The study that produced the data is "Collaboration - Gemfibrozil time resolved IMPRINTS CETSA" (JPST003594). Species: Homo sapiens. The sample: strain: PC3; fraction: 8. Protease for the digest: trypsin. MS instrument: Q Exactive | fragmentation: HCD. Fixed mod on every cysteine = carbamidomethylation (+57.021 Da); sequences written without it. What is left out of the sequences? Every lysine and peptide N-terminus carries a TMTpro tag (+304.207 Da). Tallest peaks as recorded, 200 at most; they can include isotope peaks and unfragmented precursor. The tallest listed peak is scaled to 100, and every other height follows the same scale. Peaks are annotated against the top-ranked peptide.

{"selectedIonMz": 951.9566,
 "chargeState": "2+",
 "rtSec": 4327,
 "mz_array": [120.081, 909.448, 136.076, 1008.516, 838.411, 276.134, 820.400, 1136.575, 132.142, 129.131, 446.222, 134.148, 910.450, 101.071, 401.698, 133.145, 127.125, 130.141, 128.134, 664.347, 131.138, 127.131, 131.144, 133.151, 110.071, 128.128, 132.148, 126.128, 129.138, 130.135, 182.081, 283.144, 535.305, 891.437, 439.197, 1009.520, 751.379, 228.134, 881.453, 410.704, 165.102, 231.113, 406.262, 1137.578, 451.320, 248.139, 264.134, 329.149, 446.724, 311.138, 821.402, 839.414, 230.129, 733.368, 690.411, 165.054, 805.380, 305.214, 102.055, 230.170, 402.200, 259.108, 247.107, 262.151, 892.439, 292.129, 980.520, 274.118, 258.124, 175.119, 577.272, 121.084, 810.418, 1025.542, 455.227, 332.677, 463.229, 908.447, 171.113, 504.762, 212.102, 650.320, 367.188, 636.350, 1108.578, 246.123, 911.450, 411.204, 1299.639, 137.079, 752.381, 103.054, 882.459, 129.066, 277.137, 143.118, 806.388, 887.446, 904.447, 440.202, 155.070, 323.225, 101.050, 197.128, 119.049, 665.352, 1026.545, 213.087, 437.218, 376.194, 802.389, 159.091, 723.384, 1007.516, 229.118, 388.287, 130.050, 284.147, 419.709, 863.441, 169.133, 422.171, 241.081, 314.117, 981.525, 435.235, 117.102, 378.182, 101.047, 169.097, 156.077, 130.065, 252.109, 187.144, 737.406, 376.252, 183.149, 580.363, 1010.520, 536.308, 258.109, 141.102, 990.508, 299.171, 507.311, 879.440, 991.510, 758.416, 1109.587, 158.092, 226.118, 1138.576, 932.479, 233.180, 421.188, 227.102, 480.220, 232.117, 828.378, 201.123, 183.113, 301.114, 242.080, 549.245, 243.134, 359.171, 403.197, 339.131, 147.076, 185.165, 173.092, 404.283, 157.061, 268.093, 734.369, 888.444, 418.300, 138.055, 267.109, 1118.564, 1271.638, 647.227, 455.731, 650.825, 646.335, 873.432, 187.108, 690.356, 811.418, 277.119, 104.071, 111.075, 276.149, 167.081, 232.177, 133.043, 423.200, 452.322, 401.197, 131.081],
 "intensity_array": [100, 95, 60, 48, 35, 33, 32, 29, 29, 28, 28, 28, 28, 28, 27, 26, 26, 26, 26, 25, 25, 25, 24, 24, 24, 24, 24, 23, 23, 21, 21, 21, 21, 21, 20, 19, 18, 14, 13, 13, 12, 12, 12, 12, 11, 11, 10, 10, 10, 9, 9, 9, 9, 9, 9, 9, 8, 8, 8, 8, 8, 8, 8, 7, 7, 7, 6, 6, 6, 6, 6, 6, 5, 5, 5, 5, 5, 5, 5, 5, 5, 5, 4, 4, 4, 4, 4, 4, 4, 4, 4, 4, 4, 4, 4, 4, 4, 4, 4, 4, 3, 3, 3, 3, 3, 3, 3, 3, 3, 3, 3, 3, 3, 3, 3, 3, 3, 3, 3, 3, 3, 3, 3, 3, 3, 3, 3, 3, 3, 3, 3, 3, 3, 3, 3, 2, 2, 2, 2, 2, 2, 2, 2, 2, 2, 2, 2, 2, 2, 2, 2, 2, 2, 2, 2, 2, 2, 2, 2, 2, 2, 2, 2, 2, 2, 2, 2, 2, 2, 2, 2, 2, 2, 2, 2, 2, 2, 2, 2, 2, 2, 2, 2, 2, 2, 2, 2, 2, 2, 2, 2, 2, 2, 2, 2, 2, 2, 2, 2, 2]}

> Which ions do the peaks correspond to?
182.08 y1 +Y
329.15 y2 +F
406.26 b1 +T
535.31 b2 +E
664.35 b3 +E
751.38 b4 +S
838.41 b5 +S
909.45 b6 +A
1008.52 b7 +V
1136.58 b8 +Q
1299.64 b9 +Y
311.14 y2-H2O
439.20 y3-H2O
646.34 b3-H2O
733.37 b4-H2O
820.40 b5-H2O
891.44 b6-H2O
990.51 b7-H2O
1118.56 b8-H2O
507.31 a2
636.35 a3
723.38 a4
810.42 a5
881.45 a6
980.52 a7
1108.58 a8
1271.64 a9
143.12 int(AV-CO)
171.11 int(AV)
228.13 int(VQ)
248.14 int(FQ-CO)
264.13 int(QY-CO)
276.13 int(FQ)
292.13 int(QY)
299.17 int(AVQ)
423.20 int(FQF)
101.07 imm. Q
102.06 imm. E
120.08 imm. F
136.08 imm. Y
305.21 whole tag
126.13 tag reporter
127.13 tag reporter
127.13 tag reporter
128.13 tag reporter
128.13 tag reporter
129.13 tag reporter
129.14 tag reporter
130.14 tag reporter
130.14 tag reporter
131.14 tag reporter
131.14 tag reporter
132.14 tag reporter
132.15 tag reporter
133.15 tag reporter
133.15 tag reporter
134.15 tag reporter
121.08 imm. F iso1
137.08 imm. Y iso1
277.14 int(FQ) iso1
440.20 y3-H2O iso1
536.31 b2 iso1
665.35 b3 iso1
734.37 b4-H2O iso1
752.38 b4 iso1
811.42 a5 iso1
821.40 b5-H2O iso1
839.41 b5 iso1
882.46 a6 iso1
892.44 b6-H2O iso1
910.45 b6 iso1
911.45 b6 iso2
981.53 a7 iso1
991.51 b7-H2O iso1
1009.52 b7 iso1
1010.52 b7 iso2
1109.59 a8 iso1
1137.58 b8 iso1
1138.58 b8 iso2

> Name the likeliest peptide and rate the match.
TEESSAVQYFQFY
Est. probability: 99%

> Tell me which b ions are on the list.
b1, b2, b3, b4, b5, b6, b7, b8 and b9.

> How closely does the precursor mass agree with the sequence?
The computed m/z is 951.9577; the error is therefore -1.1 ppm.

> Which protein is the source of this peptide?
Histone-arginine methyltransferase CARM1 (CARM1, Q86X55), residues 141 to 153.

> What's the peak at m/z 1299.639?
Ion: b9. m/z: 1299.639. Corresponds to the first 9 residues (TEESSAVQY), charge 1+.